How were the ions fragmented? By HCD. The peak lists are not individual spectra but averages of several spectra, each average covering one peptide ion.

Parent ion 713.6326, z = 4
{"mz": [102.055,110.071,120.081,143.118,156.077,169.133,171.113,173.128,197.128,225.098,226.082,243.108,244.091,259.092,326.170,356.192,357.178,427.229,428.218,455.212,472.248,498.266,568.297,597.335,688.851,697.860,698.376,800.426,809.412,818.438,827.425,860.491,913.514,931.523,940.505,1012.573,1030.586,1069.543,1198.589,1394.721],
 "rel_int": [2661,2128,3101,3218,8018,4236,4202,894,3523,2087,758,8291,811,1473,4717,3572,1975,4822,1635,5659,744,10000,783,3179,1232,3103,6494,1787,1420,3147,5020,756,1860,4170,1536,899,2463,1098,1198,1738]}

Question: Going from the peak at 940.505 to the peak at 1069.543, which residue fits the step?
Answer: The spacing of 129.038 matches glutamate (E), whose residue mass is 129.043.

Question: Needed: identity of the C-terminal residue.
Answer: Residue: histidine (H).

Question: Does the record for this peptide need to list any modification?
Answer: No, there is none to report.

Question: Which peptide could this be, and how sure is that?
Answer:
1. VAFGTLTQLVLENAPVEEIETVAALSH [secure]

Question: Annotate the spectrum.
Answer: 156.077 -> y1 +H | 243.108 -> y2 +S | 356.192 -> y3 +L | 427.229 -> y4 +A | 498.266 -> y5 +A | 597.335 -> y6 +V | 698.376 -> y7 +T | 827.425 -> y8 +E | 940.505 -> y9 +I | 1069.543 -> y10 +E | 1198.589 -> y11 +E | 1394.721 -> y13 +PV | 697.860 -> y13(2+) | 171.113 -> b2 +VA | 818.438 -> b8 | 931.523 -> b9 +L | 1030.586 -> b10 +V | 225.098 -> y2-H2O | 809.412 -> y8-H2O | 688.851 -> y13-H2O(2+) | 800.426 -> b8-H2O | 913.514 -> b9-H2O | 1012.573 -> b10-H2O | 143.118 -> a2 | 169.133 -> internal PV-CO | 197.128 -> internal PV | 226.082 -> internal EN-H2O | 244.091 -> internal EN | 259.092 -> internal EE | 326.170 -> internal PVE | 357.178 -> internal LEN | 428.218 -> internal LENA | 455.212 -> internal PVEE | 568.297 -> internal PVEEI | 102.055 -> Imm-E | 110.071 -> Imm-H | 120.081 -> Imm-F

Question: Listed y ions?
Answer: y1, y2, y3, y4, y5, y6, y7, y8, y9, y10, y11 and y13.

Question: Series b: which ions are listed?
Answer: b2, b8, b9 and b10.